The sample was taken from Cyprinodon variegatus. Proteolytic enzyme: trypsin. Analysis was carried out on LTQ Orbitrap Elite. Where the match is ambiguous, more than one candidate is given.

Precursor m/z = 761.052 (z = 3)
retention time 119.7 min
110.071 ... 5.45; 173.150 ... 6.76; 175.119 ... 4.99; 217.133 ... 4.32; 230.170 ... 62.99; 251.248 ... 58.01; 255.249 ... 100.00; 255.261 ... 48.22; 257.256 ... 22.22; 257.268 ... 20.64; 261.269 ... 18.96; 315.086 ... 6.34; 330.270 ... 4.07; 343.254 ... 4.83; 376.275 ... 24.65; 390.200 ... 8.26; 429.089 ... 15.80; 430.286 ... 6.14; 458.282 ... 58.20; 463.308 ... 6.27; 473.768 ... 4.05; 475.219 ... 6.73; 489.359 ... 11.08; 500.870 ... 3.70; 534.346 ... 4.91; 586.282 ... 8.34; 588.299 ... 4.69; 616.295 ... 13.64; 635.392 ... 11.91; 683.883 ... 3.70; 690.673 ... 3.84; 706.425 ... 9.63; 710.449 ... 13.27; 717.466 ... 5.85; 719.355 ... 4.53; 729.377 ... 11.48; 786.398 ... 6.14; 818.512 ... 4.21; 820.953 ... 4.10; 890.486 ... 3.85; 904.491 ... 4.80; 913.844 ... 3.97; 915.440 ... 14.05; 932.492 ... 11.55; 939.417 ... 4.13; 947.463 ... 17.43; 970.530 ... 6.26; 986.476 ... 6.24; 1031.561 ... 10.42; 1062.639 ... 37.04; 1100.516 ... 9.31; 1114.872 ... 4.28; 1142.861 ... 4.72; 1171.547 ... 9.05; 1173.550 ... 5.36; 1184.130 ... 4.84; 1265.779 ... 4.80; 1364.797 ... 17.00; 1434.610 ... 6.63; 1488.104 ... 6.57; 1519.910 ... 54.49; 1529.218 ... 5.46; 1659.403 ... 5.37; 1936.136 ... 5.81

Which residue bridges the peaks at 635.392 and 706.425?
For a gap of 71.033, the match is alanine (A), with residue mass 71.037.

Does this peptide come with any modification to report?
Yes; a TMT 6/10/11-plex tag on the N-terminus, carbamidomethylation on C1, carbamidomethylation on C11 and a TMT 6/10/11-plex tag on K17.

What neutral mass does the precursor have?
2280.134 Da, obtained as 3 × (m/z − 1.00728).

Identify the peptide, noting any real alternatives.
[TMT6plex]-C[Carbamidomethyl]PEIGEANAMC[Carbamidomethyl]IATASK[TMT6plex] (high)

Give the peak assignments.
230.170 intact tag, 376.275 y1, 390.200 b1, 463.308 y2, 534.346 y3, 588.299 a3, 616.295 b3, 635.392 y4, 706.425 y5, 729.377 b4, 786.398 b5, 915.440 b6, 986.476 b7, 1100.516 b8, 1171.547 b9